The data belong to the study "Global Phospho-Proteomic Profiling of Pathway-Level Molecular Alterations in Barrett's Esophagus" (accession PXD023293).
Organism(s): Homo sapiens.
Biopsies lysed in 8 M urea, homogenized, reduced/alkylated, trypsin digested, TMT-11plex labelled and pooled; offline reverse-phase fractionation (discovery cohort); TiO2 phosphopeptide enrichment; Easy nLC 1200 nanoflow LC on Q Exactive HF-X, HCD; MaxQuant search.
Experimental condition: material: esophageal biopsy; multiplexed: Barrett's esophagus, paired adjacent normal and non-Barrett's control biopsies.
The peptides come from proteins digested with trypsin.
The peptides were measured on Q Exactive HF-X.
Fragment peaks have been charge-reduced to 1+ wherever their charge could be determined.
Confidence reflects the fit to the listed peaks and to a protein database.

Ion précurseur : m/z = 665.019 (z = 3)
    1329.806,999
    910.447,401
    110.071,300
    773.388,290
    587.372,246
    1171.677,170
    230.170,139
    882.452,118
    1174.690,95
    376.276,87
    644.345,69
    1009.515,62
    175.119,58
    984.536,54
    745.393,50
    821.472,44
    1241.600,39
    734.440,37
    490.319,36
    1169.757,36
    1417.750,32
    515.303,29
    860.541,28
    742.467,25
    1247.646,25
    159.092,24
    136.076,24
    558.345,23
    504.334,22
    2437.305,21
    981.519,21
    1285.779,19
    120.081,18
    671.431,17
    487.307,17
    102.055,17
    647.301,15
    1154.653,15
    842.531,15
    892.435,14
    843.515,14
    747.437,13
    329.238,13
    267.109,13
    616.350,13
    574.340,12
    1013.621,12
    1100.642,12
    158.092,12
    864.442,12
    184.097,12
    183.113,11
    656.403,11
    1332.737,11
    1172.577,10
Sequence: (+229.16)-VGEEEHVYSFPNK(+229.16) (confident, 99%)
Formula: C85[13C]8H139N19[15N]2O27
Share of listed intensity explained: 55%
Bond coverage: 11 of 12
Protein's organism: Homo sapiens
Residues the ladder does not order: G2-E3
Peak annotations: 376.276 y1, 490.319 y2, 587.372 y3, 734.440 y4, 821.472 y5, 984.536 y6, 329.238 b1, 515.303 b3, 644.345 b4, 773.388 b5, 910.447 b6, 1009.515 b7, 1172.577 b8, 892.435 b6-H2O, 1241.600 b9-H2O, 487.307 a3, 616.350 a4, 745.393 a5, 882.452 a6, 981.519 a7, 267.109 EH internal, 102.055 Imm-E, 110.071 Imm-H, 120.081 Imm-F, 136.076 Imm-Y, 230.170 tag ion